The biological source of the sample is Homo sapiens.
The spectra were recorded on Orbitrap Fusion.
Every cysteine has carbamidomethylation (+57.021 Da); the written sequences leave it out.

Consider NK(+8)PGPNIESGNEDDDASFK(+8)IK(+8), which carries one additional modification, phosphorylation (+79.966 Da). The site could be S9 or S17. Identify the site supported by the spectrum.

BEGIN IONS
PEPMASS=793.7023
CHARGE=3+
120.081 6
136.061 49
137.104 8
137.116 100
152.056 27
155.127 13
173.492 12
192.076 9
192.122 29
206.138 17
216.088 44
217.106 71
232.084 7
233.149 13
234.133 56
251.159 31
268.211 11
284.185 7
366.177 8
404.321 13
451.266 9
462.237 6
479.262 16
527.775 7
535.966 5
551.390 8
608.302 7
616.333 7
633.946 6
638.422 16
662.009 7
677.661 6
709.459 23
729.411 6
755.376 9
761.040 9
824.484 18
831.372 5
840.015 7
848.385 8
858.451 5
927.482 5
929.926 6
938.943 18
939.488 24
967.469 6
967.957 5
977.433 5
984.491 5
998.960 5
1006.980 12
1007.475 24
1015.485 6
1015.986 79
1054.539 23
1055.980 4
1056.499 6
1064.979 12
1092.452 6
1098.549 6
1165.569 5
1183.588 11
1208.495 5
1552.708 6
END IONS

With the modification on S9 there is a fit to y6 at 709.459, y7 at 824.484 and y9 at 1054.539; with it on S17 there is not. The peptide is NK(+8)PGPNIES(ph)GNEDDDASFK(+8)IK(+8); the site is S9.

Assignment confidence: very high
Fragment ions:
imm F: 120.08
y1-H2O: 137.12
y1: 155.13
b2-H2O: 233.15
b2-NH3: 234.13
b2: 251.16
y2: 268.21
internal FK(+8): 284.19
internal PGPN: 366.18
y3: 404.32
internal PGPNI: 479.26
y9++: 527.78
y4: 551.39
internal PGPNIE: 608.30
b6: 616.33
y5: 638.42
y6: 709.46
b7: 729.41
p-H3PO4+++: 761.04
y7: 824.48
b8: 858.45
b9-H3PO4: 927.48
y17-H3PO4++: 938.94
y18-H3PO4++: 967.47
y18-H3PO4++ iso1: 967.96
b10-H3PO4: 984.49
y19-H3PO4++: 1015.99
y9: 1054.54
y19-H2O++: 1055.98
y19-H2O++ iso1: 1056.50
y19++: 1064.98
b11-H3PO4: 1098.55
y10-H2O: 1165.57
y10: 1183.59
y14-H3PO4: 1552.71